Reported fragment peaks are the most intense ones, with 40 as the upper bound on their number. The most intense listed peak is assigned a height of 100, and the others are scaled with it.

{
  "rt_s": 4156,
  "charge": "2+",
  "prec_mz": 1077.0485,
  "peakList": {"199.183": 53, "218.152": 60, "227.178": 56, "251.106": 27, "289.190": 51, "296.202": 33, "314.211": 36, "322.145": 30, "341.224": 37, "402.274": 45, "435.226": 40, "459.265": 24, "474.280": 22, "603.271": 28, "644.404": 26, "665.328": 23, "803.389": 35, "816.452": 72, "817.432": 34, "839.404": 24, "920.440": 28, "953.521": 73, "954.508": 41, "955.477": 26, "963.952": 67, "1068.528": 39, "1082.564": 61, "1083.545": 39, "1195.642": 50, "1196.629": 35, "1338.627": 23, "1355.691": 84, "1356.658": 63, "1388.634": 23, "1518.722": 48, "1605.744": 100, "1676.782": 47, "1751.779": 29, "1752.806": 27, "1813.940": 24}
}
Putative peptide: LLSYASYC[+57.0215]IEHGDLELAAK, 99%
Molecular formula: C96H149N23O31S; Monoisotopic mass: 2152.0511 Da; Error: +14.6 ppm; Matched intensity: 62%; Precursor neutral mass: 2152.082 Da; Order not fixed by the main ion series: Y4-A5, G12-D13, L14-E15, A18-K19
Annotated peaks: 199.18 -> a2; 218.15 -> y2; 227.18 -> b2; 251.11 -> int. SY; 289.19 -> y3; 296.20 -> b3-H2O; 314.21 -> b3; 322.15 -> int. SYA; 402.27 -> y4; 435.23 -> int. LSYA; 459.27 -> b4-H2O; 644.40 -> y6; 803.39 -> y14++; 816.45 -> y8; 920.44 -> y16++; 953.52 -> y9; 963.95 -> y17++; 1068.53 -> precursor-NH3++; 1082.56 -> y10; 1195.64 -> y11; 1355.69 -> y12; 1518.72 -> y13

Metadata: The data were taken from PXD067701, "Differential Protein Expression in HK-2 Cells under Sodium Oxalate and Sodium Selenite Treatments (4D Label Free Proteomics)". The sample derives from Homo sapiens. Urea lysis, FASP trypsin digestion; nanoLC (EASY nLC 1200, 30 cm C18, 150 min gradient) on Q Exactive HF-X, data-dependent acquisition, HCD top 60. Experimental condition: strain: HK-2; material: cells; treatment: sodium oxalate. Proteins were cut into peptides with trypsin. Ion dissociation was performed by HCD.